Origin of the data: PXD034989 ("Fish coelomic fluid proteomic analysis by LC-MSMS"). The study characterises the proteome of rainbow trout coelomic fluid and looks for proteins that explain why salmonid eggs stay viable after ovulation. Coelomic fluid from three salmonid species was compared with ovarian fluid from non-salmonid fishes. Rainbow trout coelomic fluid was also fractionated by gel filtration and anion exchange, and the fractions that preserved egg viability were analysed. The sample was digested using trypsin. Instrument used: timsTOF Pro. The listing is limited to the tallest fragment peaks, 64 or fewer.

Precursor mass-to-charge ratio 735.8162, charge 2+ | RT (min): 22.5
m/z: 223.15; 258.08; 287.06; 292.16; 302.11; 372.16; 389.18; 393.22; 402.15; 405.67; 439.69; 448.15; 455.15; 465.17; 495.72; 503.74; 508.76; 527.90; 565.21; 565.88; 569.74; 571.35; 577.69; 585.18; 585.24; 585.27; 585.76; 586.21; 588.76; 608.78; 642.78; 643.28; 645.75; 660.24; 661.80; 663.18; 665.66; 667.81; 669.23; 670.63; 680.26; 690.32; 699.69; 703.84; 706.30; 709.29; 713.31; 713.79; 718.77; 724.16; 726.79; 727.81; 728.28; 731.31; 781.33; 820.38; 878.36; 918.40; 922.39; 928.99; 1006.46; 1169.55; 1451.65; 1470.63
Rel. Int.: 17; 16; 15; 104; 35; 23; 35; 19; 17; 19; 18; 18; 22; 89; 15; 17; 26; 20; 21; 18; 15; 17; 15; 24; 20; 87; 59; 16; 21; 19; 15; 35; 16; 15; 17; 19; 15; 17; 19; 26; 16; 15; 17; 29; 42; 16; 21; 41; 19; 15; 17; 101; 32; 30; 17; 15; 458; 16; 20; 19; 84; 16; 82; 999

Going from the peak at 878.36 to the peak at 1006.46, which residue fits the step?
It works out to 128.10, which fits lysine (K) (residue mass 128.09).

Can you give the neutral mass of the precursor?
Taking the proton mass 1.00728 off the m/z and then multiplying by 2 gives 1469.618 Da.

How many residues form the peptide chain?
The peptide has 11 residues.

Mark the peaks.
- y5, 680.26
- y7 +PT, 878.36
- y7^2, 439.69
- y8 +K, 1006.46
- y8^2, 503.74
- y9^2 +Y, 585.27
- y10^2 +D, 642.78
- b2 +WD, 302.11
- b3 +Y, 465.17
- b5 +KP, 690.32
- precursor, 1470.63

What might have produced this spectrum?
WDYKPTC(cam)EESR, firm

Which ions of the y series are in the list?
y5, y7, y8, y9 and y10.